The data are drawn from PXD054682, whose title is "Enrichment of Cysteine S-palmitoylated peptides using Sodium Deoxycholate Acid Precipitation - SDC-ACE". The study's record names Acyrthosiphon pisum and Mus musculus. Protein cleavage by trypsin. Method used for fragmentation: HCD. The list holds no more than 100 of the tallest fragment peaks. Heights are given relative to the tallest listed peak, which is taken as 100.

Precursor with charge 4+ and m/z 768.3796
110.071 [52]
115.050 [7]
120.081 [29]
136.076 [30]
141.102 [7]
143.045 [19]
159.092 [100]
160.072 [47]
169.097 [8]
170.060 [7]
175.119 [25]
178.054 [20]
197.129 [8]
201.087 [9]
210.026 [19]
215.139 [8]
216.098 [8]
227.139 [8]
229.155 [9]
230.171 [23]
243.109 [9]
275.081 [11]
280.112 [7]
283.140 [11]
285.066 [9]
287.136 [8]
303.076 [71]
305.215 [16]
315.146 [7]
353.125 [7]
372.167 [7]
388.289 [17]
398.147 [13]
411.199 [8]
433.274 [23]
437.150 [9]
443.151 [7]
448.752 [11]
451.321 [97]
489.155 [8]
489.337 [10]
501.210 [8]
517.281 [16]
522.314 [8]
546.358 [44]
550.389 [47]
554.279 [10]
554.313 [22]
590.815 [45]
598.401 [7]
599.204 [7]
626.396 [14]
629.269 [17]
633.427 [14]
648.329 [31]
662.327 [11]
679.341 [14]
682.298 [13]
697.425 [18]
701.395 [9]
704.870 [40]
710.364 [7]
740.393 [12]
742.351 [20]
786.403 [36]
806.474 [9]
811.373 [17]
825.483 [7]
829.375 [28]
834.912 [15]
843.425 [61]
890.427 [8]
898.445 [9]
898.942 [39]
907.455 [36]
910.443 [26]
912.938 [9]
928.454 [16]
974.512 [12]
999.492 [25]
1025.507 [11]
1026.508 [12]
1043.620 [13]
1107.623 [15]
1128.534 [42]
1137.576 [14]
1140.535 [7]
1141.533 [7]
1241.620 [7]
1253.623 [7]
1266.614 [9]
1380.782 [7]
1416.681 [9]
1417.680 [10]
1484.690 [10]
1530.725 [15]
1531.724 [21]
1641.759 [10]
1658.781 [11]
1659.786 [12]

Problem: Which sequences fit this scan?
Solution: AYHEQLSVAEITNAC[Carbamidomethyl]FEPANQM[Oxidation]VK[TMTpro]
ID confidence: 99%
Runners-up: none

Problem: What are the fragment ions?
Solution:
451.321 y1
550.389 y2
697.425 y3
825.483 y4
1107.623 y7
554.313 y7²⁺
372.167 b3
501.210 b4
629.269 b5
742.351 b6
928.454 b8
999.492 b9
1128.534 b10
1241.620 b11
633.427 y3-CH4SO
1043.620 y7-CH4SO
522.314 y7-CH4SO²⁺
811.373 b7-H2O
910.443 b8-H2O
283.140 internal PAN
287.136 internal TNA
411.199 internal PANQ
437.150 internal C[Carbamidomethyl]FE
110.071 immonium H
120.081 immonium F
136.076 immonium Y
305.215 intact tag

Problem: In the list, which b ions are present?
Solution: b3, b4, b5, b6, b8, b9, b10 and b11.

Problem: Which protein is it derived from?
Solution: Tubulin alpha-1A chain (Tuba1a, P68369, Mus musculus), residues 281 to 304 (shared; other genes: 6).

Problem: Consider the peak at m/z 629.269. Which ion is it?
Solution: What appears at m/z 629.269 is b5, namely the first 5 residues (AYHEQ), charge 1+.

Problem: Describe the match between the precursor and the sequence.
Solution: The theoretical m/z is 768.3788, which gives an error of +1.1 ppm.